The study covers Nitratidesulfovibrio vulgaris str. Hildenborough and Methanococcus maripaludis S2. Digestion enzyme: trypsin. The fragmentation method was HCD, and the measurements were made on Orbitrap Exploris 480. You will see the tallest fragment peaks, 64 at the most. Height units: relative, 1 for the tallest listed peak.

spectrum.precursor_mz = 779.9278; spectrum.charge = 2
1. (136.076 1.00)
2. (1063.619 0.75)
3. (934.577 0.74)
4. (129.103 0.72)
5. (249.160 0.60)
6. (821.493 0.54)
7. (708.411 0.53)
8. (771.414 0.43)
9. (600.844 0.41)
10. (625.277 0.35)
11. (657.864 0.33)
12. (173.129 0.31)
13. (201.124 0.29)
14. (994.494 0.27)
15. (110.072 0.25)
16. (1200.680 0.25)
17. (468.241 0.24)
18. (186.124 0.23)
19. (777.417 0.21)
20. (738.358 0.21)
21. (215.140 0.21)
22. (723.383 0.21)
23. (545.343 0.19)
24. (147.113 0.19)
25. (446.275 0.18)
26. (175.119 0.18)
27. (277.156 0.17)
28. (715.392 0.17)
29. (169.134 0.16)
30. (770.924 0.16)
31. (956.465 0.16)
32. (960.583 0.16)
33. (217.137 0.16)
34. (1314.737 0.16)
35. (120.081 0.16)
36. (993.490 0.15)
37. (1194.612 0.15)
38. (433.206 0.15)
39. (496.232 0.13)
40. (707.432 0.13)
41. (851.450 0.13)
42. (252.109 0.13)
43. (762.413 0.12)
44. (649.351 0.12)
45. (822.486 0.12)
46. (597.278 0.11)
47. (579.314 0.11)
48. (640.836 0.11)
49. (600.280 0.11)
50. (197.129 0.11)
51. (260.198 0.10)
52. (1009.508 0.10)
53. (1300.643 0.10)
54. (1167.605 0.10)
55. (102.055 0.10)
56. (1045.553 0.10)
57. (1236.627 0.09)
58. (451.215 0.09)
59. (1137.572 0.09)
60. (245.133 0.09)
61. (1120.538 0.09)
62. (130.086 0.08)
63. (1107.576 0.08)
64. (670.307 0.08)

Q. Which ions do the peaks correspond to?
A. 102.055 imm(E) | 110.072 imm(H) | 136.076 imm(Y) | 175.119 y1 | 197.129 int. TL-H2O | 215.140 int. TL | 217.137 a2 | 245.133 b2 | 249.160 int. LY-CO | 252.109 int. NH | 277.156 int. LY | 446.275 y4 | 468.241 a4 | 496.232 b4 | 545.343 y5 | 600.844 y10²⁺ | 625.277 b5 | 649.351 y11-NH3²⁺ | 657.864 y11²⁺ | 708.411 y6 | 723.383 y12²⁺ | 738.358 b6 | 770.924 precursor-H2O²⁺ | 771.414 precursor-NH3²⁺ | 821.493 y7 | 851.450 b7 | 934.577 y8 | 1063.619 y9 | 1200.680 y10

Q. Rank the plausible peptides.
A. LMNHELLYVGTLR
Assignment confidence: secure

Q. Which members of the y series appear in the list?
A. y1, y4, y5, y6, y7, y8, y9, y10, y11 and y12.

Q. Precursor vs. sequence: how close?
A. The calculated m/z is 779.9241, so the error is +4.7 ppm.

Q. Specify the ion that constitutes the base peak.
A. Assignment for m/z 136.076: imm(Y), i.e. the immonium ion of tyrosine.

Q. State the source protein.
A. Conserved archaeal protein (MMP0072, Q6M145, Methanococcus maripaludis), residues 159 to 171.